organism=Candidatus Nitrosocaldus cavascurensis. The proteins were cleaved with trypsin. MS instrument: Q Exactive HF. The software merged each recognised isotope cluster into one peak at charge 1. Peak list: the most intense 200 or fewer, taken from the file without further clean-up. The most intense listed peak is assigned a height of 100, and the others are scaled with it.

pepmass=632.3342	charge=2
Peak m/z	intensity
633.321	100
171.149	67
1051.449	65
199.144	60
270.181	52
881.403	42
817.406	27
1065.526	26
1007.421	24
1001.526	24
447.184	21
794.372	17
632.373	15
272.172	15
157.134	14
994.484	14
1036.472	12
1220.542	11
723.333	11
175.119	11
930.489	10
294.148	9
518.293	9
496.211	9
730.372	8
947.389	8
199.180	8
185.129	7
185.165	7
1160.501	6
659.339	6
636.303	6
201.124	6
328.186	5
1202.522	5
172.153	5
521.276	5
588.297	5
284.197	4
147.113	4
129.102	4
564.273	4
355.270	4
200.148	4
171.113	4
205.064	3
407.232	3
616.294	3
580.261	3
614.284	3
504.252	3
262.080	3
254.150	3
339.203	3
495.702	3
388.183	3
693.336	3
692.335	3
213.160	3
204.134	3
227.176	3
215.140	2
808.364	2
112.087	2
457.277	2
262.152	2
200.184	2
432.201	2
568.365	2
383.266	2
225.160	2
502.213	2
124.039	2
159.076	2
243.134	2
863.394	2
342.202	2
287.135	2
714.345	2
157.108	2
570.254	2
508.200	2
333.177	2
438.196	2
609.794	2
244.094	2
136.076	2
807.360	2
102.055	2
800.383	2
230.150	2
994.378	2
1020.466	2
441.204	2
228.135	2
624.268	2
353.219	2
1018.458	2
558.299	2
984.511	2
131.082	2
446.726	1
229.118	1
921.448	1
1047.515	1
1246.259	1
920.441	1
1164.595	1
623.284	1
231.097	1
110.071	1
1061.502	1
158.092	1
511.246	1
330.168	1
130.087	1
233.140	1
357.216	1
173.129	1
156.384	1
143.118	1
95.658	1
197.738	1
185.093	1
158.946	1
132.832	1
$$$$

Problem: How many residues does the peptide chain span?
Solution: 12 amino acid residues.

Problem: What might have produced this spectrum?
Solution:
1) VVALSASDNLM[+15.9949]K (very high, 99%)

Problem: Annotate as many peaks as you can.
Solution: 129.102 y1-H2O, 130.087 y1-NH3, 131.082 int. SA-CO, 143.118 int. VA-CO, 147.113 y1, 157.134 int. AL-CO, 159.076 int. SA, 171.113 int. VA, 171.149 a2, 172.153 a2 13C, 173.129 int. LS-CO, 185.129 int. AL, 199.144 b2, 200.148 b2 13C, 201.124 int. LS, 228.135 int. NL, 230.150 y2-CH4SO, 270.181 b3, 284.197 int. VAL, 294.148 y2, 355.270 a4, 383.266 b4, 407.232 y3, 432.201 y8-H2O++, 441.204 y8++, 457.277 y4-CH4SO, 504.252 y4-NH3, 521.276 y4, 636.303 y5, 659.339 y6-CH4SO, 723.333 y6, 730.372 y7-CH4SO, 794.372 y7, 817.406 y8-CH4SO, 863.394 y8-H2O, 881.403 y8, 930.489 y9-CH4SO, 994.484 y9, 1001.526 y10-CH4SO, 1047.515 y10-H2O, 1065.526 y10, 1164.595 y11

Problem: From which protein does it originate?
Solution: Putative [LysW]-L-2-aminoadipate/[LysW]-L-glutamate phosphate reductase (lysY, A0A2K5ARY9), residues 320 to 331.